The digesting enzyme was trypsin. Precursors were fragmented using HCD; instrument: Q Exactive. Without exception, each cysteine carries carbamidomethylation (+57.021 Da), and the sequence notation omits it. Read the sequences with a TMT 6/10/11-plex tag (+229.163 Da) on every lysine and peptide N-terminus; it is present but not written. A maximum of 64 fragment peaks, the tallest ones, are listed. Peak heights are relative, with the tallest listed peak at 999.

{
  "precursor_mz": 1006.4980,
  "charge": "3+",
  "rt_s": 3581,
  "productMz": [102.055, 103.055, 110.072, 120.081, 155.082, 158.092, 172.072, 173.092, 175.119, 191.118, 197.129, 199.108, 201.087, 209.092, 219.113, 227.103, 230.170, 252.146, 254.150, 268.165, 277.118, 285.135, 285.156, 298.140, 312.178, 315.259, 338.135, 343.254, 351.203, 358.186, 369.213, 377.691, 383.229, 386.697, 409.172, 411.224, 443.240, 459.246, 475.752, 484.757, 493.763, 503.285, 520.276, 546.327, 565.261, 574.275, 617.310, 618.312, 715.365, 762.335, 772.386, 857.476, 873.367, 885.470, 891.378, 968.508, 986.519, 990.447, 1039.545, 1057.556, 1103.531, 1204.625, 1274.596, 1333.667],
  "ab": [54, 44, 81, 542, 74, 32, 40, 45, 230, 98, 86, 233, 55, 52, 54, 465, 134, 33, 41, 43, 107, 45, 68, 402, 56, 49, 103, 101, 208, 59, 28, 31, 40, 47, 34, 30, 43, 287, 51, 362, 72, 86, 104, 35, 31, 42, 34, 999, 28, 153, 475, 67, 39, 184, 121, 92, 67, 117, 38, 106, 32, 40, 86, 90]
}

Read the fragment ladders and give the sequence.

The 3+ precursor ion, m/z 1006.4980, has neutral mass 3016.472 Da.

y ladder (C-terminus first), start = water + proton (19.018):
y1 175.119: +156.101 = R
y2 312.178: +137.059 = H
y3 459.246: +147.068 = F
y4 574.275: +115.029 = D
y6 762.335: +188.060 = a mass that would fit G + M, or S + T
y7 891.378: +129.043 = E
y8 990.447: +99.069 = V
y9 1103.531: +113.084 = L/I
y11 1274.596: +171.065 = a mass that would fit G + N
Mass difference, last y ion to MH+: 1742.88 = an unassigned stretch

Take a proton (1.007) as the start and read the b series from the N-terminus:
b1 343.254: +342.247 = L/I with the terminal +229.16
b2 503.285: +160.031 = C(+57.02)
b3 618.312: +115.027 = D
b4 715.365: +97.053 = P
b5 772.386: +57.021 = G
b6 885.470: +113.084 = L/I
b7 986.519: +101.049 = T
b8 1057.556: +71.037 = A
b9 1204.625: +147.069 = F
b10 1333.667: +129.042 = E

b 1333.667 plus y 1274.596 differs from the neutral mass plus two protons by 410.22 = an unassigned stretch

These singly charged ions give only part of the sequence: LCDPGLTAFE[410.22 Da][171.065 Da]LVE[188.060 Da]DFHR. Leu and Ile weigh the same, so both are written L.

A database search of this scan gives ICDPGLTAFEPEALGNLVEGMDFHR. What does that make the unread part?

410.22 Da is PEAL, whose residues add up to 410.217.
171.065 Da is GN, whose residues add up to 171.064.
188.060 Da is GM, whose residues add up to 188.062.
Calculated mass 3016.463 Da; observed 3016.472 Da.

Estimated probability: 0.99
Assignments:
618.312: b3
120.081: immonium F
772.386: b5
227.103: int. EP
298.140: int. PEA
459.246: y3
199.108: int. EP-28
175.119: y1
885.470: b6
762.335: y6
230.170: intact tag
891.378: y7
990.447: y8
277.118: int. FE
1057.556: b8
343.254: b1
191.118: int. AF-28
968.508: b7-18
1333.667: b10
1274.596: y11
503.285: b2
110.072: immonium H
155.082: int. PG
285.156: int. LGN
986.519: b7
857.476: a6
312.178: y2
201.087: int. EA
219.113: int. AF
102.055: immonium E
209.092: int. EP-18
315.259: a1
285.135: int. FH
173.092: int. TA
268.165: int. PGL
574.275: y4
1204.625: b9
172.072: int. GN
873.367: y7-18
1039.545: b8-18
158.092: y1-17
1103.531: y9
411.224: int. PEAL
715.365: b4
369.213: int. PGLT